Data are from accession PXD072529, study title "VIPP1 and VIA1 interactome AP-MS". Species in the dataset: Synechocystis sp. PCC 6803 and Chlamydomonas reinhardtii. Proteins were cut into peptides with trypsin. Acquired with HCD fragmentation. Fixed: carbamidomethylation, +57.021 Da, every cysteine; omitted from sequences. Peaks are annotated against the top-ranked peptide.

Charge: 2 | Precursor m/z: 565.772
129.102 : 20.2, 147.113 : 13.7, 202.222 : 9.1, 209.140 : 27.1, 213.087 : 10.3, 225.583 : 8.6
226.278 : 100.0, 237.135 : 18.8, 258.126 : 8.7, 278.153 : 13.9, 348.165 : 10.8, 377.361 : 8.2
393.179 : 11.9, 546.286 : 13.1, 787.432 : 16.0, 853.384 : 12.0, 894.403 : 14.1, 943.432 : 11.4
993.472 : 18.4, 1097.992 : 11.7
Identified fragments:
- y1 +K, 147.113
- y2 +M, 278.153
- y3 +D, 393.179
- y7, 894.403
- y8 +V, 993.472
- b2 +HV, 237.135
- b7, 853.384
- y1-H2O, 129.102
- b3-H2O, 348.165
- a2, 209.140
Call: HVELCVDMK - almost certain, 99%
Modified residues: only the fixed ones
Chemical formula: C47H79N13O15S2
Backbone bonds with an ion: 5 of 8
From protein: Eukaryotic translation initiation factor 3 subunit A (CHLRE_13g564250v5, A0A2K3CZ51)
Residues: 61-69
Measured neutral mass: 1129.529 Da
Order taken from the database: E3-V6